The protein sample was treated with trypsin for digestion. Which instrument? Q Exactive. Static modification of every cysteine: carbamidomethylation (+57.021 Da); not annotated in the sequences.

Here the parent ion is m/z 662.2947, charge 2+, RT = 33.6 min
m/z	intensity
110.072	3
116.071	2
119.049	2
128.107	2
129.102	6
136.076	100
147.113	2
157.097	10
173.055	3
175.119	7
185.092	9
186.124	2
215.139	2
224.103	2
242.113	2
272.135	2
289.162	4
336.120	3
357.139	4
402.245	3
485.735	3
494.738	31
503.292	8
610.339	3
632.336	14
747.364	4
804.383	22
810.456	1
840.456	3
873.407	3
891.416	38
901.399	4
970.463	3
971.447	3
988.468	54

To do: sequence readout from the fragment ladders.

Charge 2+ and m/z 662.2947 put the neutral mass of the precursor at 1322.575 Da.

From a start of water plus a proton (19.018), the y ions read from the C-terminal end:
y1 175.119: +156.101 = R
y2 289.162: +114.043 = N
y3 402.245: +113.083 = L/I
y4 503.292: +101.047 = T
y5 632.336: +129.044 = E
y6 747.364: +115.028 = D
y7 804.383: +57.019 = G
y8 891.416: +87.033 = S
y9 988.468: +97.052 = P
End of the y ladder to MH+: 335.11 = a gap of unknown composition

b ions: N-terminus first, starting mass one proton (1.007):
b2 173.055: +172.048 = a gap that fits D + G (order open)
b3 336.120: +163.065 = Y

Reading, N- to C-terminus: [172.048]YPSGDETLNR (unresolved stretches are given as masses). Each L may be isoleucine.

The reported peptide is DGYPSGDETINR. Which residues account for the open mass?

DG weighs 172.048, for the gap of 172.048.
The peptide's calculated mass is 1322.574 Da.

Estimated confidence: almost certain
Peak annotations: [(136.08, "Imm-Y"), (157.10, "internal PS-28"), (173.06, "b2"), (175.12, "y1"), (185.09, "internal PS"), (215.14, "internal TI"), (224.10, "internal PSG-18"), (242.11, "internal PSG"), (272.14, "y2-17"), (289.16, "y2"), (336.12, "b3"), (357.14, "internal PSGD"), (402.25, "y3"), (485.74, "y9-18^2"), (494.74, "y9^2"), (503.29, "y4"), (632.34, "y5"), (747.36, "y6"), (804.38, "y7"), (873.41, "y8-18"), (891.42, "y8"), (970.46, "y9-18"), (971.45, "y9-17"), (988.47, "y9")]